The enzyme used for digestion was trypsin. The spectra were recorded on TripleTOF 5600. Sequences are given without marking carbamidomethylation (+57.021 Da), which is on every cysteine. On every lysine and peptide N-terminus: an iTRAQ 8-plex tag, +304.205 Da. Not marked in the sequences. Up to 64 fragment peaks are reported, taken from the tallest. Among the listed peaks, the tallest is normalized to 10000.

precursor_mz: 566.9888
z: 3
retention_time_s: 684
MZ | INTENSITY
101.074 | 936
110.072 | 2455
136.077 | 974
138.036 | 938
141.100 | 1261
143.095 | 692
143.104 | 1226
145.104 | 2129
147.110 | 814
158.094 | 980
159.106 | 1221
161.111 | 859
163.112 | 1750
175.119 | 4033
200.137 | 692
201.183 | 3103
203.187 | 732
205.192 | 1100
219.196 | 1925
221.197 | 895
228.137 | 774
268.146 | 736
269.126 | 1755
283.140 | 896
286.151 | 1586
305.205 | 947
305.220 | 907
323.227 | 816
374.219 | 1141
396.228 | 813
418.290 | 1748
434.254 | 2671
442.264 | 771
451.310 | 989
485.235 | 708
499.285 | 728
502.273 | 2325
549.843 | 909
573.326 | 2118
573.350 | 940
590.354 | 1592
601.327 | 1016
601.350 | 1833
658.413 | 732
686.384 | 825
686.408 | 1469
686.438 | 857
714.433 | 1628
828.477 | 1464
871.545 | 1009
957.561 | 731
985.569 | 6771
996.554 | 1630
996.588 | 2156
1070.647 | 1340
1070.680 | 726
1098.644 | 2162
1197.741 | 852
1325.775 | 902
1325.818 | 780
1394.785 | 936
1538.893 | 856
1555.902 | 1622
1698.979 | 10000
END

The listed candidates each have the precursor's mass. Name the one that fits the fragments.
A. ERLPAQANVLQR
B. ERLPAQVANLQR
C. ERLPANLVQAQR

Answer C: ERLPANLVQAQR. The counts of b and y ions that match are 7 for A, 8 for B and 14 for C.

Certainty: 0.99
Assigned peaks: 158.09 y1-NH3+, 175.12 y1+, 283.14 int. PAN, 286.15 y2-NH3+, 374.22 y3+, 434.25 b1+, 502.27 y4+, 573.33 b2-NH3+, 590.35 b2+, 601.35 y5+, 686.41 b3-NH3+, 714.43 y6+, 828.48 y7+, 871.55 b5+, 985.57 b6+, 996.55 y9+, 1098.64 b7+, 1197.74 b8+, 1325.78 b9+